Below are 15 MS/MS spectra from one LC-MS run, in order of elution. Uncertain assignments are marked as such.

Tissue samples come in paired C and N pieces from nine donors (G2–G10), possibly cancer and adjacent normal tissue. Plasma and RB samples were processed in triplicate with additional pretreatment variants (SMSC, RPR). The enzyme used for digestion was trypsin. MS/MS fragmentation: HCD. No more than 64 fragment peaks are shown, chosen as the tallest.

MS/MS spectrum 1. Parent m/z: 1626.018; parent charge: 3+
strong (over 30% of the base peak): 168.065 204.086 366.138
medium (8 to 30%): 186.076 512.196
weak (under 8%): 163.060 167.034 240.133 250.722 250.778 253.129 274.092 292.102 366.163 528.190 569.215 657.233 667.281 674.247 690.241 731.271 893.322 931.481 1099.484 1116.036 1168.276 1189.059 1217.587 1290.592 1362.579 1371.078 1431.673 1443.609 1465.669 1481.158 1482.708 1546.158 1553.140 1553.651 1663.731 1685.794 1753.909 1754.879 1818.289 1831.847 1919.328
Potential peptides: no confident match

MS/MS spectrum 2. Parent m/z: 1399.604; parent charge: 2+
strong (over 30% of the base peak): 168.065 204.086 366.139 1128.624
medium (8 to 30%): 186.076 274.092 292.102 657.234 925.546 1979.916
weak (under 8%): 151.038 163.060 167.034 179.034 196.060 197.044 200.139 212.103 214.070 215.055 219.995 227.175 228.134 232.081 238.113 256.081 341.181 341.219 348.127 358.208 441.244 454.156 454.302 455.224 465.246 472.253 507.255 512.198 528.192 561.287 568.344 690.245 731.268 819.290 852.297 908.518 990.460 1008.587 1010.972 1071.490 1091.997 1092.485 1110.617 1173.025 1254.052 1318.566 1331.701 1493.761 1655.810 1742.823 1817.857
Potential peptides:
* LLNINPNK carrying about 1873 Da of N-glycan of unsettled composition (prob. 0.90)
Fragment matches:
HexNAc-2H2O: 168.065
HexNAc-H2O: 186.076
internal LN-CO: 200.139
HexNAc: 204.086
internal NP: 212.103
b2: 227.175
internal LN: 228.134
NeuAc-H2O: 274.092
NeuAc: 292.102
y3-NH3: 341.181
b3: 341.219
y3: 358.208
HexHexNAc: 366.139
b4: 454.302
y4-NH3: 455.224
y4: 472.253
Hex2HexNAc: 528.192
b5: 568.344
HexHexNAcNeuAc: 657.234
Y0: 925.546
Y1: 1128.624
Y2: 1331.701
Y3: 1493.761
Y4: 1655.810
Y5: 1817.857

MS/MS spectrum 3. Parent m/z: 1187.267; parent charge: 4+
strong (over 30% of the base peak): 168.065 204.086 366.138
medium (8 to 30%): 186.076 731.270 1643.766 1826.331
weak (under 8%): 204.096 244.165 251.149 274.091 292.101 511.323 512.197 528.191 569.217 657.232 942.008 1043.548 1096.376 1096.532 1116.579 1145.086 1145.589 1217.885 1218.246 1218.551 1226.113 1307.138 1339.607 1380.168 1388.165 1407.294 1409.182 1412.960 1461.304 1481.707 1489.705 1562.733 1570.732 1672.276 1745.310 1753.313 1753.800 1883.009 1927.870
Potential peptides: none found

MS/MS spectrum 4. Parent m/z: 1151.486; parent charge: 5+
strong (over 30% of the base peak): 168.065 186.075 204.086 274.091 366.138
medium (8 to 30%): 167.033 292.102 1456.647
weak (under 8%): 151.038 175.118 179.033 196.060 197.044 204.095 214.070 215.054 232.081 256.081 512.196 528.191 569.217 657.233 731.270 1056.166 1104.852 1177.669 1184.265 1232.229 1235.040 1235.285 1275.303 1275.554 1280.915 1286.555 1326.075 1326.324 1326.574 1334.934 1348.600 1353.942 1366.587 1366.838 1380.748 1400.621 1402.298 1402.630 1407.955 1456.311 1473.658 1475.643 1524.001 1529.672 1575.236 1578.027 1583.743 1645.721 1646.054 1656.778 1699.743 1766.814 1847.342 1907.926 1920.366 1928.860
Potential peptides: unknown

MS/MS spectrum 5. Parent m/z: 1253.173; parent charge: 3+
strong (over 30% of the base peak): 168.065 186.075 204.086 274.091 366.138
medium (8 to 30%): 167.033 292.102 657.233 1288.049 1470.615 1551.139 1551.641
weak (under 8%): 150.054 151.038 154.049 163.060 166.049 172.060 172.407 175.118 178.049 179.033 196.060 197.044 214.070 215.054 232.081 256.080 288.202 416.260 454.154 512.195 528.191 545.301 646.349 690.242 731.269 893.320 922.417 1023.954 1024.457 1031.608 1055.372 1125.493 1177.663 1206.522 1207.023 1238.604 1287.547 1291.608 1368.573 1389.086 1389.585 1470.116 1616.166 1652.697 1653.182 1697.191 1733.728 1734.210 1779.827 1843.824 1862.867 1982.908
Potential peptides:
* GTFTDC[Carbamidomethyl]ALANM[Oxidation]TEQIR, glycosylated (about 1914 Da of glycan, composition uncertain) (prob. 0.90)
Fragment matches:
HexNAc-2H2O: 168.065
y1: 175.118
HexNAc-H2O: 186.075
HexNAc: 204.086
NeuAc-H2O: 274.091
y2: 288.202
NeuAc: 292.102
HexHexNAc: 366.138
y3: 416.260
Hex2HexNAc: 528.191
y4: 545.301
y5: 646.349
HexHexNAcNeuAc: 657.233
Y0++: 922.417
Y1++: 1023.954
Y1++ 13C: 1024.457
Y2++: 1125.493
Y3++: 1206.522
Y3++ 13C: 1207.023
Y4++: 1287.547
Y4++ 13C: 1288.049
Y5++: 1368.573
b15-NH3: 1652.697
Y0: 1843.824

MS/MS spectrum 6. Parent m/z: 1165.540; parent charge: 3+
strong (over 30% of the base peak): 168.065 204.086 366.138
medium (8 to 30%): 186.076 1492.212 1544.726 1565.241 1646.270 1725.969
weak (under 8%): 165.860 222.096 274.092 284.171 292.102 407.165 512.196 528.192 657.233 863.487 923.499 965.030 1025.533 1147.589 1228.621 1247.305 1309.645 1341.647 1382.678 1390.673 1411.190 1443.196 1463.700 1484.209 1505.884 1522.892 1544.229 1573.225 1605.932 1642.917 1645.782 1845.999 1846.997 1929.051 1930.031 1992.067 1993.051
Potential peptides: no confident match

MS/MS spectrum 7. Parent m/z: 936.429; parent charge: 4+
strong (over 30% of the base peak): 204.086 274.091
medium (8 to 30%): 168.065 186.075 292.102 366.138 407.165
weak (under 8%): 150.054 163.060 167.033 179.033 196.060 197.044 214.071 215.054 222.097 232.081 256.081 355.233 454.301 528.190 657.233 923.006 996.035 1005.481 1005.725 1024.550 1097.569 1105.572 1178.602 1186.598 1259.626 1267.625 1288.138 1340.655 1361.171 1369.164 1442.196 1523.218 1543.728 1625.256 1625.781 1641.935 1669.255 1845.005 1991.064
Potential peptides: not identified

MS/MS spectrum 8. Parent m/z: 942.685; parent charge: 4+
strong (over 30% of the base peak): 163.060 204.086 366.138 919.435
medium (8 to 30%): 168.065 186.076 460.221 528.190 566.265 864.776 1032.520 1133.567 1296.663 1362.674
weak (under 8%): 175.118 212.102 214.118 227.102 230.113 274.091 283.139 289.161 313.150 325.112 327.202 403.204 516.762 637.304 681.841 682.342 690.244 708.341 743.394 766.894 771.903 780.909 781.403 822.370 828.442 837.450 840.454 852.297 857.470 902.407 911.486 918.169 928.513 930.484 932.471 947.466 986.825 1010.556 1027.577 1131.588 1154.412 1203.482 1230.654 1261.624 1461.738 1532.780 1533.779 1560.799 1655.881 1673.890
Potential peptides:
* VN[Glycan:HexNAc2Hex6]LTTNTIAVTQTLPNAAYNNR (prob. 0.90)
Intensity explained: 77%
Fragment matches:
HexNAc-2H2O: 168.065
y1: 175.118
HexNAc-H2O: 186.076
HexNAc: 204.086
internal PN: 212.102
b2: 214.118
internal TQ: 230.113
internal PNA: 283.139
y2: 289.161
b3: 327.202
HexHexNAc: 366.138
y3: 403.204
y8++: 460.221
y9++: 516.762
Hex2HexNAc: 528.190
y4: 566.265
y5: 637.304
y12++: 681.841
y12++ 13C: 682.342
y6: 708.341
y14++: 766.894
b8: 857.470
Y1+++: 864.776
y8-NH3: 902.407
b9-NH3: 911.486
y8: 919.435
b9: 928.513
Y2+++: 932.471
b10-NH3: 1010.556
b10: 1027.577
y9: 1032.520
y10: 1133.567
y11: 1261.624
Y1++: 1296.663
y12: 1362.674
y13: 1461.738
y14: 1532.780
y14 13C: 1533.779

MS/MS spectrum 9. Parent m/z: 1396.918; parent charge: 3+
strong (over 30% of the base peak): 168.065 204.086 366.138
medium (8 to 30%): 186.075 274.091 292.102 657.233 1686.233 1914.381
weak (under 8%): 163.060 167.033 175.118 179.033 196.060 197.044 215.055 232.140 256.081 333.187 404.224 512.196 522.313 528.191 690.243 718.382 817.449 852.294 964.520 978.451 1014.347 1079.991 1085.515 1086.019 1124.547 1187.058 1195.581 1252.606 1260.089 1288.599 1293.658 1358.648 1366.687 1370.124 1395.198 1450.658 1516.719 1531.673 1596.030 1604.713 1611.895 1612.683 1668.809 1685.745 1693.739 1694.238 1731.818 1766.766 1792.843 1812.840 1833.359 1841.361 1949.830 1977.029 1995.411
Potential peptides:
* ITPNNN[Glycan:HexNAc3Hex6Fuc1NeuAc1]GTYAC[Carbamidomethyl]FVSNLATGR (prob. 0.90)
Intensity explained: 75%
Fragment matches:
HexNAc-2H2O: 168.065
y1: 175.118
HexNAc-H2O: 186.075
HexNAc: 204.086
y2: 232.140
NeuAc-H2O: 274.091
NeuAc: 292.102
y3: 333.187
HexHexNAc: 366.138
y4: 404.224
HexHexNAcFuc: 512.196
Hex2HexNAc: 528.191
HexHexNAcNeuAc: 657.233
y7: 718.382
y8: 817.449
y9: 964.520
y18++: 978.451
Y0++: 1085.515
Y0++ 13C: 1086.019
y10: 1124.547
Y1++: 1187.058
y11: 1195.581
Y1+Fuc++: 1260.089
Y2++: 1288.599
y12: 1358.648
Y4++: 1450.658
y14: 1516.719
Y5++: 1531.673

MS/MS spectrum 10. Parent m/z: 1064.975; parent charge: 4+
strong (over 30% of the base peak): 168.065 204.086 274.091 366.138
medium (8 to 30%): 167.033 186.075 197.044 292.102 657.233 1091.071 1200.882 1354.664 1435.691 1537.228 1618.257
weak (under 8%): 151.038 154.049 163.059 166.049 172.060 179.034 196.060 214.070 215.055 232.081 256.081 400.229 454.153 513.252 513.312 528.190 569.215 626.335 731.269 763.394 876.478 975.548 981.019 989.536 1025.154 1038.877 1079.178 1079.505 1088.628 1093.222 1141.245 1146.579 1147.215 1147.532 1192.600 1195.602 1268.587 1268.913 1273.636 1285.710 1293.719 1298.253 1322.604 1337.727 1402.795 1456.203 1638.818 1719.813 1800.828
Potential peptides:
* NSFN[Glycan:HexNAc5Hex6NeuAc1]ISNLLVLHLSHNR (prob. 0.90)
Intensity explained: 73%
Fragment matches:
HexNAc-2H2O: 168.065
HexNAc-H2O: 186.075
HexNAc: 204.086
NeuAc-H2O: 274.091
NeuAc: 292.102
HexHexNAc: 366.138
y4: 513.252
Hex2HexNAc: 528.190
y5: 626.335
HexHexNAcNeuAc: 657.233
y6: 763.394
y7: 876.478
y8: 975.548
Y0++: 989.536
y9: 1088.628
Y1++: 1091.071
Y2++: 1192.600
Y3++: 1273.636
Y4++: 1354.664
y12: 1402.795
Y5++: 1435.691

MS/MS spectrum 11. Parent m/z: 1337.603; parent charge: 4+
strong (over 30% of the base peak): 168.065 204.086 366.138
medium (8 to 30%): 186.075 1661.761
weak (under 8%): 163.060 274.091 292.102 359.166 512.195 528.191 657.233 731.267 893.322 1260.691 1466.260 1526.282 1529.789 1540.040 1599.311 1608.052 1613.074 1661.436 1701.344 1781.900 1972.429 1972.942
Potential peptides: unidentified

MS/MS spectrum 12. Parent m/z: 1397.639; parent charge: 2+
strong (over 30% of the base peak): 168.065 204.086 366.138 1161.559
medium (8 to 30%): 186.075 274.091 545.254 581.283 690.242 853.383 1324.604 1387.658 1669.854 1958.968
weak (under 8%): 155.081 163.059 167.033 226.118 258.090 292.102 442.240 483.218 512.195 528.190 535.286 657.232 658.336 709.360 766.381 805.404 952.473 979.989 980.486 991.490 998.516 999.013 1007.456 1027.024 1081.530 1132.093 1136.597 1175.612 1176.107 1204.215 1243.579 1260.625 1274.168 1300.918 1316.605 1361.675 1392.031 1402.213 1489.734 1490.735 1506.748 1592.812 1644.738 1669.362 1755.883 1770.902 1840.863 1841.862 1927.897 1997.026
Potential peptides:
* YLGNATAIFFLPDEGK carrying about 1038 Da of N-glycan of unsettled composition (prob. 0.90)
Fragment matches:
HexNAc-2H2O: 168.065
HexNAc-H2O: 186.075
HexNAc: 204.086
HexHexNAc: 366.138
HexHexNAcFuc: 512.195
Hex2HexNAc: 528.190
y5: 545.254
y6: 658.336
y7: 805.404
y8: 952.473
Y1++: 979.989
Y1++ 13C: 980.486
b10-NH3: 1081.530
y10: 1136.597
Y4++: 1243.579
Y5++: 1324.604
y15: 1592.812
Y0: 1755.883
Y1: 1958.968

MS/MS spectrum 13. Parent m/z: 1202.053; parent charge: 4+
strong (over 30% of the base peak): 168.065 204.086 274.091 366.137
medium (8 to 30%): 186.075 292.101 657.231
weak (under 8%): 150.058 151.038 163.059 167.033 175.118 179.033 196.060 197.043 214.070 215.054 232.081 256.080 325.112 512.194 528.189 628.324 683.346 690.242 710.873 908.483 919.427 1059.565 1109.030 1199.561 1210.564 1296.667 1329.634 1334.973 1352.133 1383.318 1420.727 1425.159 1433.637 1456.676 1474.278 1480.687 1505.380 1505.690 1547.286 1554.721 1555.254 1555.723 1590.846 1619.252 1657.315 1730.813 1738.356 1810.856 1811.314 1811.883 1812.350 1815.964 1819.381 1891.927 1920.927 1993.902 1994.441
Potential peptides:
* IADTN[Glycan:HexNAc4Hex5Fuc1NeuAc1]ITSIPQGLPPSLTELHLDGNK with an M+1 precursor (prob. 0.90)
Intensity explained: 78%
Fragment matches:
HexNAc-2H2O: 168.065
HexNAc-H2O: 186.075
HexNAc: 204.086
NeuAc-H2O: 274.091
NeuAc: 292.101
HexHexNAc: 366.137
HexHexNAcFuc: 512.194
Hex2HexNAc: 528.189
b6: 628.324
HexHexNAcNeuAc: 657.231
y6: 683.346
y13++: 710.873
y17++: 908.483
Y1++: 1474.278
Y1+Fuc++: 1547.286
y15: 1590.846
y17: 1815.964

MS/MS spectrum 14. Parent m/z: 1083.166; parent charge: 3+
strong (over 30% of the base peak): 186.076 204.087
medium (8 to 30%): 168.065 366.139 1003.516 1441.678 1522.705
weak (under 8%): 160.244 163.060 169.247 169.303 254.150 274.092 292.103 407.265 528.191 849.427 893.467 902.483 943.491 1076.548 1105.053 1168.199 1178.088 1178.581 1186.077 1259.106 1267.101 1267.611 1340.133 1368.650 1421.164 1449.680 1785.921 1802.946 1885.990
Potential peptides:
* LSALDNLLNHSSMFLK, glycosylated (about 1445 Da of glycan, composition uncertain) (prob. 0.90)
Fragment matches:
HexNAc-2H2O: 168.065
HexNAc-H2O: 186.076
HexNAc: 204.087
b3-H2O: 254.150
HexHexNAc: 366.139
y3: 407.265
Hex2HexNAc: 528.191
y7: 849.427
Y1++: 1003.516
y9: 1076.548
Y2++: 1105.053
Y2+Fuc++: 1178.088
Y2+Fuc++ 13C: 1178.581
Y3++: 1186.077
Y4++: 1267.101
Y4++ 13C: 1267.611
Y0: 1802.946

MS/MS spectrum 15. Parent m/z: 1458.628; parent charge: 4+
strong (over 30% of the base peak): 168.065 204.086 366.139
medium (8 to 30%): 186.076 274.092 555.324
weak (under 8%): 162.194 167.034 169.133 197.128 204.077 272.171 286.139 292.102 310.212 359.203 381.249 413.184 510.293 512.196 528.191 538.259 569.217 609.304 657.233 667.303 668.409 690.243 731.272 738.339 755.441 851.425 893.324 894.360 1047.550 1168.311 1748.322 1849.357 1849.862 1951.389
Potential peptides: not identified